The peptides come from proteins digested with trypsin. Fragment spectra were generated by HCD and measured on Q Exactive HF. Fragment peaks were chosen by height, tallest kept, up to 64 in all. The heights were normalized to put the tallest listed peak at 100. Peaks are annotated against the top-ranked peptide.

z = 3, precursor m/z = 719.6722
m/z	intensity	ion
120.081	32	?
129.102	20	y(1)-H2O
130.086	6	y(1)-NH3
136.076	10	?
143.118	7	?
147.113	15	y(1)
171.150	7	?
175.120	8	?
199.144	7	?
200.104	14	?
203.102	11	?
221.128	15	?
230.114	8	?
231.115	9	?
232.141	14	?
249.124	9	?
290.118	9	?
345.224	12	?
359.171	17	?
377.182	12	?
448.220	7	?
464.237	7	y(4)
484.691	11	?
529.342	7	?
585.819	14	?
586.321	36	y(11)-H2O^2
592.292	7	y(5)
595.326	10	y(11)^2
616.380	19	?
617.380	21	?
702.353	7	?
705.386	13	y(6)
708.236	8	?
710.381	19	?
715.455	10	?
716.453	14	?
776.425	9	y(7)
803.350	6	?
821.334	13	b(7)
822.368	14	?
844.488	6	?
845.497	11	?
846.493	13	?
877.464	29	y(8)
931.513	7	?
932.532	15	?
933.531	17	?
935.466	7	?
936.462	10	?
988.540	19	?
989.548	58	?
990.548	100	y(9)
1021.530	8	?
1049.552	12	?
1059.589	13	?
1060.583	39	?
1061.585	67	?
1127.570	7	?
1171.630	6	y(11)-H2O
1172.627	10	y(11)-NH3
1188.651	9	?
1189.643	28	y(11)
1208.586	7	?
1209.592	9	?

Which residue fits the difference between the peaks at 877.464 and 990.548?
Peak-to-peak difference 113.084; matches leucine or isoleucine (L/I), residue mass 113.084.

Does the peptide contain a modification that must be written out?
Yes, the peptide is modified: oxidation on M1 and oxidation on M8.

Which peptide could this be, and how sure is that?
1. M[Oxidation]TTDENIM[Oxidation]AQLTALQSETK (confidence 95%)

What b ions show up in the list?
b7.

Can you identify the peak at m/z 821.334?
The identity of the m/z 821.334 peak is b(7): the first 7 residues (MTTDENI), charge 1+.

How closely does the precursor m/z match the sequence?
The theoretical m/z is 719.6732, which gives an error of -1.4 ppm.